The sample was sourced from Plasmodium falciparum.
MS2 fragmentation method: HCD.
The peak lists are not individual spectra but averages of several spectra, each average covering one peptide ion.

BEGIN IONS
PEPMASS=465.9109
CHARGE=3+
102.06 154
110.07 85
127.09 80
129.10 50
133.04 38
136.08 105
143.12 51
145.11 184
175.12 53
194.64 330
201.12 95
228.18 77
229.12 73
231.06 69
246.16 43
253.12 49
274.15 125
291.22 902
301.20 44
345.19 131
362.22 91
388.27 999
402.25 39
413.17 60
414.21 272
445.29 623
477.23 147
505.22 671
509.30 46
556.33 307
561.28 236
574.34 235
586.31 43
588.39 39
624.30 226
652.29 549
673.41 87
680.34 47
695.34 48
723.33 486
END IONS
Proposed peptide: [+144.1021]-EAC[+57.0215]FAVEGPK[+144.1021], 99%
Modified residues: an iTRAQ 4-plex tag on the N-terminus, carbamidomethylation on C3 and an iTRAQ 4-plex tag on K10
Formula: C56[13C]6H98N14[15N]2O18S
Calculated mass: 1394.7108 Da
Explained intensity: 81%
Fragment matches: 102.06 immonium E; 133.04 immonium C(cam); 145.11 cleaved tag; 194.64 y2++; 201.12 internal VE-CO; 229.12 internal VE; 246.16 a1; 274.15 b1; 291.22 y1; 345.19 b2; 388.27 y2; 445.29 y3; 477.23 a3; 505.22 b3; 556.33 y4-H2O; 574.34 y4; 624.30 a4; 652.29 b4; 673.41 y5; 695.34 a5; 723.33 b5